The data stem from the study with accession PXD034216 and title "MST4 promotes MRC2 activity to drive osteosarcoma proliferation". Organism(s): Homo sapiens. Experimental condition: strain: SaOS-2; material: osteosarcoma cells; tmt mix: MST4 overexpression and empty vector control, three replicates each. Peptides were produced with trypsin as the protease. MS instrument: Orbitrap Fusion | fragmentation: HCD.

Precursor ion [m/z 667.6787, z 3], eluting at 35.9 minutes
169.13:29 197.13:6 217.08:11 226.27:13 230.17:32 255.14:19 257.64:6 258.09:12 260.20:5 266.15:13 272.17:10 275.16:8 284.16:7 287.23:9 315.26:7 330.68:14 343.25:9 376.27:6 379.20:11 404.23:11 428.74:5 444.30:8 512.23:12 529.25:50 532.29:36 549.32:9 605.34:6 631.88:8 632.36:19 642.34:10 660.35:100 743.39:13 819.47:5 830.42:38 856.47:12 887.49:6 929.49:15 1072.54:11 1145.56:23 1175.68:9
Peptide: [TMT6plex]-SSQQPVSEVSTIPC[Carbamidomethyl]PR (secure, 99%)
Modifications: a TMT 6/10/11-plex tag on the N-terminus and carbamidomethylation on C14 | Error: -2.9 ppm | Explained intensity: 77% | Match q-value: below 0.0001 | Taxon: Homo sapiens | Precursor neutral mass: 2000.014 Da
Annotation: 660.35 = b4, 529.25 = y4, 830.42 = y7, 532.29 = b3, 230.17 = intact tag, 169.13 = int. PV-CO, 1145.56 = y10, 255.14 = y2-NH3, 632.36 = a4, 929.49 = y8, 266.15 = int. PVS-H2O, 743.39 = y6, 258.09 = int. PC[Carbamidomethyl], 856.47 = b6, 512.23 = y4-NH3, 1072.54 = b8, 217.08 = int. SE, 404.23 = b2, 642.34 = y5, 272.17 = y2, 284.16 = int. PVS, 197.13 = int. PV